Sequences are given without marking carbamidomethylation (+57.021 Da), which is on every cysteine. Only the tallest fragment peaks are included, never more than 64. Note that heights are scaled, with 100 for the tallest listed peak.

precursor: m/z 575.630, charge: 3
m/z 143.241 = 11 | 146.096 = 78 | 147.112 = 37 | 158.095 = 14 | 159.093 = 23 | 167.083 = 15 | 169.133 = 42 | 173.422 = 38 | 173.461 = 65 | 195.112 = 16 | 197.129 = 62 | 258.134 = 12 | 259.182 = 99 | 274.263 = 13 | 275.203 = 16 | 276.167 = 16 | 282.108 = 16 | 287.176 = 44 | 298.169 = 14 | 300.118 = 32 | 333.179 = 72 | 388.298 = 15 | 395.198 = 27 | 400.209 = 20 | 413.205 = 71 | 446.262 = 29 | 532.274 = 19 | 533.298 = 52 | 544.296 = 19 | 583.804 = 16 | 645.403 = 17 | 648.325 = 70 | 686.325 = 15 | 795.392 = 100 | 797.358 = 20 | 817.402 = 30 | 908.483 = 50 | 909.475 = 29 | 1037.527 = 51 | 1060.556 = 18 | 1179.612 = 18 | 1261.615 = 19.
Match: [Delta:H(2)C(2)]-LGTDFKELFDSIGEK, probable, 90%
Mods: an acetaldehyde adduct on the N-terminus
Theoretical neutral mass: 1723.8669 Da
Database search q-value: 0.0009
Source protein: dTDP-4-dehydrorhamnose reductase (rfbD, D5RFH7)
Residues: 11-25
Order not fixed by the main ion series: L1-G2, T3-D4, F5-K6, G13-E14
Interpreted peaks: 147.11 = y_1, 169.13 = a_2, 197.13 = b_2, 333.18 = y_3, 395.20 = b_4-H2O, 400.21 = b_7-H2O^2, 413.21 = b_4, 446.26 = y_4, 533.30 = y_5, 648.33 = y_6, 795.39 = y_7, 817.40 = b_7, 908.48 = y_8, 1037.53 = y_9, 1060.56 = b_9-NH3, 1261.62 = b_11-H2O

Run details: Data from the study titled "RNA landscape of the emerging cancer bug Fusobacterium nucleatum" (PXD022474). Origin (species): Fusobacterium nucleatum subsp. nucleatum ATCC 23726. Cleaved with trypsin. The instrument was Orbitrap Fusion, and the fragmentation method was HCD.